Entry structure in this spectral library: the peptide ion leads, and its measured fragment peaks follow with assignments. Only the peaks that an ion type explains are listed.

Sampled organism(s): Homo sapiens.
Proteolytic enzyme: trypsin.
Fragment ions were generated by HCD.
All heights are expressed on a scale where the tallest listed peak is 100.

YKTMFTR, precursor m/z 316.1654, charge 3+
120.081:51.5 "F immonium"
136.076:84.5 "Y immonium"
158.092:9.2 "y1-NH3"
175.119:35.6 "y1"
212.121:3.3 "y3++"
259.140:12.7 "y2-NH3"
275.138:5.8 "b2-NH3"
276.166:91.2 "y2"
292.165:15.0 "b2"
310.489:3.5 "precursor-NH3+++"
376.186:5.9 "b3-NH3"
383.207:4.4 "y6-H2O++"
383.702:8.6 "y6-NH3++"
392.212:9.9 "y6++"
393.213:14.6 "b3"
405.223:15.5 "y3-H2O"
406.211:6.5 "y3-NH3"
423.234:100.0 "y3"
524.253:3.3 "b4"
554.275:18.6 "y4"
637.311:7.7 "y5-H2O"
655.322:30.3 "y5"
Match probability: 99%

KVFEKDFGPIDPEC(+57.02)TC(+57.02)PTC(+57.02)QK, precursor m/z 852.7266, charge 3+
120.081:5.8 "F immonium"
129.102:100.0 "y1-H2O"
133.043:6.0 "C(cam) immonium"
199.107:6.3 "int. PT"
211.144:5.6 "b2-NH3"
227.102:17.2 "int. PE"
228.171:12.8 "b2"
326.171:15.6 "int. PID"
435.201:14.6 "y3"
504.278:6.4 "b4"
527.710:7.1 "y8++"
581.321:11.7 "b10++"
633.300:71.0 "y5"
638.832:64.6 "b11++"
640.756:84.0 "y10++"
793.328:25.7 "y6"
831.882:12.7 "b14++"
832.382:16.2 "b14++ isotope"
951.486:22.0 "b8"
1054.412:41.4 "y8"
1161.617:16.8 "b10"
1162.620:17.6 "b10 isotope"
1164.988:11.6 "y19++"
1183.448:13.1 "y9"
1276.656:57.6 "b11"
1280.506:88.5 "y10"
1395.540:22.8 "y11"
Match probability: 99%

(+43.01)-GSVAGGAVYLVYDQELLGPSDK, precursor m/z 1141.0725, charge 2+
129.103:9.0 "y1-H2O"
147.113:32.3 "y1"
262.141:18.3 "y2"
269.125:33.5 "b3-H2O"
285.156:9.3 "int. VAGG"
287.136:66.5 "b3"
357.142:10.1 "int. GPSD"
358.173:47.2 "b4"
415.193:35.7 "b5"
446.227:37.0 "y4"
454.206:13.4 "b6-H2O"
472.216:100.0 "b6"
485.239:13.8 "y5-H2O"
503.247:96.7 "y5"
543.253:88.2 "b7"
616.331:57.9 "y6"
642.321:41.7 "b8"
729.418:18.1 "y7"
805.386:20.6 "b9"
858.466:19.3 "y8"
1101.548:20.8 "y10"
1264.617:27.2 "y11"
1363.681:25.9 "y12"
1476.769:25.6 "y13"
Match probability: 99%